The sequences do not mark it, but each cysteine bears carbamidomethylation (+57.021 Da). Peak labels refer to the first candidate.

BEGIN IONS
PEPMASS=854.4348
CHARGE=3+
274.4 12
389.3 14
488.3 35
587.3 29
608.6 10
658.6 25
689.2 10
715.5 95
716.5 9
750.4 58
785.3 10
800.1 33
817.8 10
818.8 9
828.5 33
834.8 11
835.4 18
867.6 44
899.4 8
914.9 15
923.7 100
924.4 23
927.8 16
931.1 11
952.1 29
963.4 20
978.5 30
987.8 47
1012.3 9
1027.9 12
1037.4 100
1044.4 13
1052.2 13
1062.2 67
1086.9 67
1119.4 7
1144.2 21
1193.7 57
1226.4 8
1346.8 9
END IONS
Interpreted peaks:
| m/z | ion |
|---|---|
| 274.4 | y2 |
| 389.3 | y3 |
| 488.3 | y4 |
| 587.3 | y5 |
| 715.5 | y7 |
| 828.5 | y8 |
| 608.6 | y11²⁺ |
| 750.4 | y14²⁺ |
| 800.1 | y15²⁺ |
| 899.4 | y18²⁺ |
| 978.5 | y20²⁺ |
| 1052.2 | y21²⁺ |
| 835.4 | b8 |
| 963.4 | b10 |
| 1119.4 | b12 |
| 1346.8 | b14 |
| 817.8 | b16²⁺ |
| 867.6 | b17²⁺ |
| 987.8 | b20²⁺ |
| 1037.4 | b21²⁺ |
| 1086.9 | b22²⁺ |
| 1044.4 | b11-H2O |
| 927.8 | y9 or y19²⁺ |
| 716.5 | y7 13C |
Possible peptides: {"ITDEFTGAGAVGQVCQVIGAVVDVR": "very high"}
Intensity explained: 64% | Bond coverage: 15 of 24 | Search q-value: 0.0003 | Neutral mass: 2560.283 Da | Order not shown by the fragments: I1-E4, T6-G7, G9-A10, Q13-V14, C15-Q16, G19-A20, V24-R25

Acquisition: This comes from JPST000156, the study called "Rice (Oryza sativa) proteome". The sample comes from Oryza sativa. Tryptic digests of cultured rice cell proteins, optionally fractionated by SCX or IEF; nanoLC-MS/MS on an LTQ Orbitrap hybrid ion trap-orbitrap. Sample conditions: material: undifferentiated cultured cells; extract: tryptic digest; fraction: IEF fraction 1. Digestion: trypsin. Instrument of acquisition: LTQ Orbitrap. Low-resolution MS/MS; allow 0.5 m/z on fragment masses.